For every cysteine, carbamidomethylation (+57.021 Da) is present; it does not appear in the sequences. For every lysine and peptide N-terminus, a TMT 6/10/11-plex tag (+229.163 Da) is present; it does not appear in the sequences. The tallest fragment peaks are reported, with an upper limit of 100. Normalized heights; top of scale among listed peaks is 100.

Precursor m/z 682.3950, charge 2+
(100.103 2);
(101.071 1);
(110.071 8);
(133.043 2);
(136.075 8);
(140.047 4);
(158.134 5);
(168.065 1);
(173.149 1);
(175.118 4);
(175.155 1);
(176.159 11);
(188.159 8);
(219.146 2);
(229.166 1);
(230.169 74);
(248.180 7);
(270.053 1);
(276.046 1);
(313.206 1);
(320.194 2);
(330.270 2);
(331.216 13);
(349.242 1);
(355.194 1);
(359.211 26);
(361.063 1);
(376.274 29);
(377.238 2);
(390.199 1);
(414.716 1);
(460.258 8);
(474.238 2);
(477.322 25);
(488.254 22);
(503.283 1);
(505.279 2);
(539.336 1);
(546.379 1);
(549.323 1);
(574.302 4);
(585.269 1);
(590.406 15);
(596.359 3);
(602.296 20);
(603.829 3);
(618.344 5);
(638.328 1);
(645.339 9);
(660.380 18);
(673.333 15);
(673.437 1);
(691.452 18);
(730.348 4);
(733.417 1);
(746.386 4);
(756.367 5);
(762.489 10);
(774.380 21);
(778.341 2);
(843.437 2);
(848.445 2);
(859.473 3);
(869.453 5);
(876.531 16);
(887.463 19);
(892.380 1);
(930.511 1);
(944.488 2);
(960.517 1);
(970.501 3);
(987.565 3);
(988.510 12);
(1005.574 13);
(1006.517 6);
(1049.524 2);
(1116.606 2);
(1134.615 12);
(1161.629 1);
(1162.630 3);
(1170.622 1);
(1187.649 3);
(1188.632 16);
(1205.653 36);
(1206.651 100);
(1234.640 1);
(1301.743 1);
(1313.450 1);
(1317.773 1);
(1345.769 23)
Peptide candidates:
- EENATLTK, probability 0.99
Mods: only the fixed ones
Molecular formula: C53[13C]8H104N12[15N]2O20
Calculated monoisotopic mass: 1362.7760 Da
Bonds covered: 7 of 7
Source protein: Coiled-coil domain-containing protein 22 homolog (v1g180167, A7RNG8)
Location: 629-636
Taxon: Nematostella vectensis
Precursor neutral mass: 1362.775 Da
Order not shown by the fragments: none
Interpreted peaks: 230.17 intact tag | 331.22 a1+ | 359.21 b1+ | 376.27 y1+ | 460.26 a2+ | 477.32 y2+ | 488.25 b2+ | 574.30 a3+ | 585.27 b3-NH3+ | 590.41 y3+ | 602.30 b3+ | 645.34 a4+ | 673.33 b4+ | 673.44 y4-H2O+ | 691.45 y4+ | 746.39 a5+ | 756.37 b5-H2O+ | 762.49 y5+ | 774.38 b5+ | 859.47 a6+ | 869.45 b6-H2O+ | 876.53 y6+ | 887.46 b6+ | 960.52 a7+ | 970.50 b7-H2O+ | 987.57 y7-H2O+ | 988.51 b7+ | 1005.57 y7+

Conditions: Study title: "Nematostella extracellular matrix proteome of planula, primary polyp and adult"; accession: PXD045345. Source organism: Nematostella vectensis. Experimental condition: material: decellularized mesoglea (extracellular matrix). Protease: trypsin. Acquired on Q Exactive.